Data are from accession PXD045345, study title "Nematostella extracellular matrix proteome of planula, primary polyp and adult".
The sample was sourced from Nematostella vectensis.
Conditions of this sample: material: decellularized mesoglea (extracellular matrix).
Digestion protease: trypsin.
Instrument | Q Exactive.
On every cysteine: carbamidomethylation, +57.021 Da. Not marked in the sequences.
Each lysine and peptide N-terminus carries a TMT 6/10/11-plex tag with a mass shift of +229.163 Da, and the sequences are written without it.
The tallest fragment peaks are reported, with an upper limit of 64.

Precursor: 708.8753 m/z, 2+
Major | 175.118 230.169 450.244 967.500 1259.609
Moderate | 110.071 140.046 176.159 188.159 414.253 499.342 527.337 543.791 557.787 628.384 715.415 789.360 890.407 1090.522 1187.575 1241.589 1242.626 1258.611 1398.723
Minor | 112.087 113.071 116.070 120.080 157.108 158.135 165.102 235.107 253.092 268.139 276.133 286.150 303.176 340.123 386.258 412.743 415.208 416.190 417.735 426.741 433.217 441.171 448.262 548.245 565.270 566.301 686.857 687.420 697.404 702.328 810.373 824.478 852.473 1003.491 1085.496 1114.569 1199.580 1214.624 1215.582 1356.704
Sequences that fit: {"PSLTSHDFQR": "near certain, 99%"}
Mods: only the fixed ones
Precursor error: +0.0 ppm
Matched intensity: 64%
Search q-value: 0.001
Protein's organism: Nematostella vectensis
Stretches of unproven order: none
What each peak is: 175.118 [y1 +R], 303.176 [y2 +Q], 450.244 [y3 +F], 565.270 [y4 +D], 702.328 [y5 +H], 789.360 [y6 +S], 890.407 [y7 +T], 1003.491 [y8 +L], 1090.522 [y9 +S], 414.253 [b2 +PS], 527.337 [b3 +L], 628.384 [b4 +T], 715.415 [b5 +S], 852.473 [b6 +H], 426.741 [b6^2+], 967.500 [b7 +D], 1114.569 [b8 +F], 557.787 [b8^2+], 1242.626 [b9 +Q], 157.108 [y1-18], 286.150 [y2-17], 433.217 [y3-17], 548.245 [y4-17], 697.404 [b5-18], 417.735 [b6-18^2+], 386.258 [a2], 499.342 [a3], 687.420 [a5], 824.478 [a6], 1214.624 [a9], 253.092 [internal HD], 276.133 [internal FQ], 340.123 [internal SHD], 441.171 [internal TSHD], 110.071 [immonium H], 112.087 [immonium R-17], 120.080 [immonium F], 230.169 [intact tag]